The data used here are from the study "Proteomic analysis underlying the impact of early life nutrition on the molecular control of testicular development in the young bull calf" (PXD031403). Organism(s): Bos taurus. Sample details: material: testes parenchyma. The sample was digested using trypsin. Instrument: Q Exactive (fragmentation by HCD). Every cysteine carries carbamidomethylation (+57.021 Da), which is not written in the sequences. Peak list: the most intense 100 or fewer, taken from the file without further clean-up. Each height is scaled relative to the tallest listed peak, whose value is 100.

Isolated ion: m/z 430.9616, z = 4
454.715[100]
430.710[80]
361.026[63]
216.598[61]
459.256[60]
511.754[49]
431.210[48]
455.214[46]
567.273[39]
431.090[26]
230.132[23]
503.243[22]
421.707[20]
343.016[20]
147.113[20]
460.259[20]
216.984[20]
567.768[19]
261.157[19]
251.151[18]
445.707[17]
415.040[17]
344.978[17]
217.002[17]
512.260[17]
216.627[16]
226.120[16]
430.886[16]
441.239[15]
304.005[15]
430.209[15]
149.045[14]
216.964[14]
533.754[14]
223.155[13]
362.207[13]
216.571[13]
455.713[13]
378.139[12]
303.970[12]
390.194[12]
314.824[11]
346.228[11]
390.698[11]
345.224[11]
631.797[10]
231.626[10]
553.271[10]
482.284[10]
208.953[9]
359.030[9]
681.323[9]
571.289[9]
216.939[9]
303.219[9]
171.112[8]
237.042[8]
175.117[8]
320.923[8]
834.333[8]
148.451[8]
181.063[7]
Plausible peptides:
#1 HLEQRDEPQEPTNK (0.99)
Monoisotopic mass: 1719.8176 Da
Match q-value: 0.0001
Source protein: Nucleoprotein TPR (TPR, A0AAA9T4R9)
Protein positions: 1698-1711
Taxon: Bos taurus
Residues whose order the peaks leave open: H1-L2, E3-D6
Fragment annotation:
454.715: b7^2+
459.256: y4
455.214: b7^2+ isotope
567.273: b9^2+
230.132: y4^2+
503.243: b8^2+
147.113: y1
460.259: y4 isotope
261.157: y2
251.151: b2
445.707: b7-H2O^2+
223.155: a2
362.207: y3
455.713: b7^2+ 2nd isotope
390.194: b6^2+
390.698: b6^2+ isotope
631.797: b10^2+